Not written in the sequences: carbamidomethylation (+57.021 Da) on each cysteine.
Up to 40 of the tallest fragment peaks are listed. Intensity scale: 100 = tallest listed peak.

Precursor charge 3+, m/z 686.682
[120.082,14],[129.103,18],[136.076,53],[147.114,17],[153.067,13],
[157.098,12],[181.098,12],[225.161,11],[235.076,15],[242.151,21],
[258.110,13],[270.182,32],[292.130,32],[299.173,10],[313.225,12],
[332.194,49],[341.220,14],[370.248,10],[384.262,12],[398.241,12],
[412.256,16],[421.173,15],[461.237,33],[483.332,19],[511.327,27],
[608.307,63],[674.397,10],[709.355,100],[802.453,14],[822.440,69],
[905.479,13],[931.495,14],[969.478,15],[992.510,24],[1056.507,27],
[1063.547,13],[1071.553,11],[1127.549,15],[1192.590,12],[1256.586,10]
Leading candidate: VGLAGLYQEASM(ox)LTFEGQK (0.99)
Mods: oxidation on M12; Elemental formula: C91H144N22O30S; Monoisotopic mass: 2057.0139 Da; Bonds covered: 16 of 18; Measured neutral mass: 2057.024 Da
Marked peaks: 120.082 Imm-F | 129.103 a2+ | 136.076 Imm-Y | 147.114 y1+ | 157.098 b2+ | 235.076 int. SM(ox) | 242.151 int. GLA | 258.110 int. QE | 270.182 b3+ | 292.130 int. YQ | 299.173 int. GLAG | 313.225 a4+ | 332.194 y3+ | 341.220 b4+ | 370.248 a5+ | 398.241 b5+ | 421.173 int. YQE | 461.237 y4+ | 483.332 a6+ | 511.327 b6+ | 608.307 y5+ | 674.397 b7+ | 709.355 y6+ | 802.453 b8+ | 822.440 y7+ | 905.479 y8-CH4SO+ | 931.495 b9+ | 969.478 y8+ | 992.510 y9-CH4SO+ | 1056.507 y9+ | 1063.547 y10-CH4SO+ | 1071.553 b11-H2O+ | 1127.549 y10+ | 1192.590 y11-CH4SO+ | 1256.586 y11+

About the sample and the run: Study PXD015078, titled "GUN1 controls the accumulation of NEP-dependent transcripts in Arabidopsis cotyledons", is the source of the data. Sample species: Arabidopsis thaliana. Experimental condition: strain: Col-0; genotype: wild type; material: seedlings (cotyledons); treatment: lincomycin; time: 6 days after sowing; extract: soluble protein fraction. Protein digestion was performed with trypsin. MS/MS acquired on Q Exactive.